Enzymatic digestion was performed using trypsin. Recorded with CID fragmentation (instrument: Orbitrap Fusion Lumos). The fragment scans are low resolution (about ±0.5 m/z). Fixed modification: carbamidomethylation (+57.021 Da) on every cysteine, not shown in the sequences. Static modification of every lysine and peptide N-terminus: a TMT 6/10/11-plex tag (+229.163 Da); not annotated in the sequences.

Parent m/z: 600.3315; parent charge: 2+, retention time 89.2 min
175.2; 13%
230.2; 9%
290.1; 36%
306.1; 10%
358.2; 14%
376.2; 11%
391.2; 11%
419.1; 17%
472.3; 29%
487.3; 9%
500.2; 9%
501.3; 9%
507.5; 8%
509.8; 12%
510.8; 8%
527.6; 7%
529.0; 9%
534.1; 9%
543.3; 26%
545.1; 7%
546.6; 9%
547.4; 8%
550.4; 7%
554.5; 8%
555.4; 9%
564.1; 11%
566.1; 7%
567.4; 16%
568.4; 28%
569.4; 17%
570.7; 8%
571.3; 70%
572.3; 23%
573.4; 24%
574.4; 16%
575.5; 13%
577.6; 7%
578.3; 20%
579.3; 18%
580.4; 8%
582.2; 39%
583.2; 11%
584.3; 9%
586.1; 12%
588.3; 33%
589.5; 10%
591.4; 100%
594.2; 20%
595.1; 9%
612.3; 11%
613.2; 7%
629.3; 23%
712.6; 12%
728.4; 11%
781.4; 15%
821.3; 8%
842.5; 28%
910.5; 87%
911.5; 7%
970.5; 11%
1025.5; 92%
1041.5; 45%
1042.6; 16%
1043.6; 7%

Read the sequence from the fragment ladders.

Since the precursor at m/z 600.3315 has charge 2+, its neutral mass is 1198.648 Da.

y ladder as read from the C-terminus, with water plus a proton (19.018) as the base:
y1 175.2: +156.2 = R
y2 290.1: +114.9 = D
y3 419.1: +129.0 = E
y5 629.3: +210.2 = perhaps L/I + P (order unknown)
y6 728.4: +99.1 = V
y7 842.5: +114.1 = N
How far from the last y ion to MH+? 357.2 = Q with the terminal +229.16

b ladder (N-terminus first), start = proton (1.007):
b1 358.2: +357.2 = Q with the terminal +229.16
b2 472.3: +114.1 = N
b3 571.3: +99.0 = V
b5 781.4: +210.1 = perhaps L/I + P (order unknown)
b6 910.5: +129.1 = E
b7 1025.5: +115.0 = D
MH+ - H2O - last b ion: 156.1 = R

What the steps support is QNV[210.1]EDR; they leave the rest open.

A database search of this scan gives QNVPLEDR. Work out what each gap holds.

PL weighs 210.137, for the gap of 210.1.
Total: 1198.651 Da calculated, 1198.648 Da from the precursor.

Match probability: 0.99
Annotation: 175.2: y1, 290.1: y2, 358.2: b1, 419.1: y3, 472.3: b2, 543.3: a3, 554.5: b3-NH3, 571.3: b3, 572.3: b3 13C, 591.4: precursor-H2O²⁺, 612.3: y5-NH3, 629.3: y5, 728.4: y6, 781.4: b5, 842.5: y7, 910.5: b6, 911.5: b6 13C, 1025.5: b7